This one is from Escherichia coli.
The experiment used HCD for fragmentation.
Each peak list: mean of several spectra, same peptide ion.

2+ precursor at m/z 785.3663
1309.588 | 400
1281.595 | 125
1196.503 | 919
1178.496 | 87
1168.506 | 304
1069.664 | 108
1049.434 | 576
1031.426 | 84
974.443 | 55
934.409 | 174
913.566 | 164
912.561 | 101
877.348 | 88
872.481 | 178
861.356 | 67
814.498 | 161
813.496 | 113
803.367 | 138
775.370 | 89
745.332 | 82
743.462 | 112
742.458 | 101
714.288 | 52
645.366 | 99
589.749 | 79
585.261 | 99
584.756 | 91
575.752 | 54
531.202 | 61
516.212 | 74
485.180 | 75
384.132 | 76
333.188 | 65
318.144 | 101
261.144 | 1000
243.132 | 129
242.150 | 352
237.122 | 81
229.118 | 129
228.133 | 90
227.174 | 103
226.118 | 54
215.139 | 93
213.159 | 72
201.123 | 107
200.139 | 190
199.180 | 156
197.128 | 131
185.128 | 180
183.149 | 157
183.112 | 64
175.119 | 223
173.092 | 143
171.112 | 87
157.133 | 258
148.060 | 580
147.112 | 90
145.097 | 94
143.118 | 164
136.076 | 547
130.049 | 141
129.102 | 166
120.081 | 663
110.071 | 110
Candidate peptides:
#1 ATYTQTHMDFIIE | 99%
PTMs: none
Chemical formula: C70H104N16O23S
Explained intensity: 61%
Backbone bonds with an ion: 7 of 12
Source protein: Tryptophanase (tnaA, P0A853)
Protein positions: 425-437
Identified fragments:
1309.588 | 400 b11
1281.595 | 125 a11
1196.503 | 919 b10
1178.496 | 87 b10-18
1168.506 | 304 a10
1069.664 | 108 none
1049.434 | 576 b9
1031.426 | 84 b9-18
974.443 | 55 none
934.409 | 174 b8
913.566 | 164 none
912.561 | 101 none
877.348 | 88 none
872.481 | 178 none
861.356 | 67 none
814.498 | 161 none
813.496 | 113 none
803.367 | 138 b7
775.370 | 89 a7
745.332 | 82 none
743.462 | 112 none
742.458 | 101 none
714.288 | 52 none
645.366 | 99 none
589.749 | 79 b10-18^2+
585.261 | 99 none
584.756 | 91 none
575.752 | 54 none
531.202 | 61 int HMDF
516.212 | 74 b9-18^2+
485.180 | 75 int THMD
384.132 | 76 int HMD
333.188 | 65 none
318.144 | 101 b3-18
261.144 | 1000 y2
243.132 | 129 y2-18
242.150 | 352 none
237.122 | 81 none
229.118 | 129 none
228.133 | 90 none
227.174 | 103 int II
226.118 | 54 none
215.139 | 93 none
213.159 | 72 none
201.123 | 107 none
200.139 | 190 none
199.180 | 156 int II-28
197.128 | 131 none
185.128 | 180 none
183.149 | 157 none
183.112 | 64 none
175.119 | 223 none
173.092 | 143 b2
171.112 | 87 none
157.133 | 258 none
148.060 | 580 y1
147.112 | 90 none
145.097 | 94 a2
143.118 | 164 none
136.076 | 547 imm. Y
130.049 | 141 y1-18
129.102 | 166 none
120.081 | 663 imm. F
110.071 | 110 imm. H